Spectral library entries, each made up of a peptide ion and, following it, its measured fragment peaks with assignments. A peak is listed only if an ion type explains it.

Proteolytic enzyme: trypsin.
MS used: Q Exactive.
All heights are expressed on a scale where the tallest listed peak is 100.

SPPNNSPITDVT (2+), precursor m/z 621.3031
120.066[66] <y1>
157.097[100] <a2>
183.149[42] <internal PI-CO>
185.092[60] <b2>
187.107[75] <internal DV-CO>
189.088[13] <internal TD-CO>
211.146[30] <internal PI>
215.104[18] <internal DV>
217.082[67] <internal TD>
219.134[27] <y2>
264.135[13] <b3-H2O>
294.182[24] <internal PIT-H2O>
298.179[17] <internal SPI>
299.134[14] <internal NSP>
309.154[13] <internal PPN>
312.194[20] <internal PIT>
326.146[12] <internal PNN>
396.190[16] <b4>
413.178[27] <internal PNNS>
423.199[23] <internal PPNN>
427.221[38] <internal PITD>
510.233[57] <b5>
579.251[63] <b6-H2O>
580.243[50] <b6-NH3>
597.261[96] <b6>
694.316[29] <b7>
789.401[15] <b8-H2O>
807.412[28] <b8>
1023.472[39] <b10>
Assignment confidence: 0.99

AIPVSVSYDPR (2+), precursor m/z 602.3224
157.133[11] <a2>
169.134[32] <internal PV-CO>
175.119[9] <y1>
185.129[2] <b2>
187.107[4] <internal VS>
197.128[10] <internal PV>
255.144[3] <y2-NH3>
266.149[5] <internal PVS-H2O>
272.171[100] <y2>
284.159[9] <internal PVS>
637.292[3] <y5>
823.394[17] <y7>
922.455[4] <y8>
1019.506[4] <y9>
Assignment confidence: 0.99

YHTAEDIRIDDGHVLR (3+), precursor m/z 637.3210
136.076[21] <immonium Y>
158.092[5] <y1-NH3>
173.092[7] <internal TA>
175.119[33] <y1>
195.087[5] <internal GH>
201.087[5] <internal AE>
239.115[9] <internal HT>
271.176[4] <y2-NH3>
273.134[24] <a2>
288.203[5] <y2>
301.129[100] <b2>
384.167[4] <b3-H2O>
402.177[6] <b3>
417.160[5] <internal TAED>
498.305[7] <internal DIRI>
581.352[49] <y5>
597.341[85] <y10++>
598.789[4] <b10-H2O++>
654.855[4] <y11++>
696.378[17] <y6>
754.897[11] <y13++>
796.411[7] <y14-H2O++>
805.419[32] <y14++>
811.404[9] <y7>
924.487[10] <y8>
Assignment confidence: 0.99